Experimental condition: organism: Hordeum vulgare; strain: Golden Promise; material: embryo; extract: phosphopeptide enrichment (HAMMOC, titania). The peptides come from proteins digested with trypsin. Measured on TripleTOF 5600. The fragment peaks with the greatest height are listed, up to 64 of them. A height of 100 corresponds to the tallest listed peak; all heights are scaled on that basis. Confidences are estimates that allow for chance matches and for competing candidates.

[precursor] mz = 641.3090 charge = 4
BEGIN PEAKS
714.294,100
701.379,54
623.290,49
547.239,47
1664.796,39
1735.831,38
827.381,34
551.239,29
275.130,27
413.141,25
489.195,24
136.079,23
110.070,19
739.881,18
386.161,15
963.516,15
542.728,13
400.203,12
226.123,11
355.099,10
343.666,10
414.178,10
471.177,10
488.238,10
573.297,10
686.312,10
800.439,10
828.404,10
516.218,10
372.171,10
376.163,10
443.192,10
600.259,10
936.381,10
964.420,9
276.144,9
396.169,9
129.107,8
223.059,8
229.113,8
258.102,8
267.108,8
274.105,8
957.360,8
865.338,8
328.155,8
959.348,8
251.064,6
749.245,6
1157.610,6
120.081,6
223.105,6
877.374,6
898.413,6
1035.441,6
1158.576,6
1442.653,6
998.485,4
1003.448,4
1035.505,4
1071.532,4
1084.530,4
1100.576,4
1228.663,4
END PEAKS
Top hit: HHEFYIAGESYAGHYVPQLSEK [high, 99%]
Elemental formula: C118H164N30O35
Calculated mass: 2561.1975 Da
Precursor error: +3.6 ppm
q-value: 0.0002
Measured neutral mass: 2561.207 Da
Order taken from the database: E3-F4, G8-E9, S10-A12, P17-K22
Peak annotations: 714.294 b5 | 701.379 y6 | 1664.796 y15 | 1735.831 y16 | 827.381 b6 | 551.239 b4 | 275.130 b2 | 110.070 Imm-H | 739.881 y13^2+ | 386.161 b3-H2O | 963.516 y8 | 414.178 int(HEF) | 800.439 y7 | 396.169 int(HEF-H2O) | 267.108 int(HE) | 274.105 int(GES) | 1157.610 y10 | 120.081 Imm-F | 898.413 b7 | 1035.441 b18-NH3^2+ | 1071.532 y19-NH3^2+ | 1100.576 y9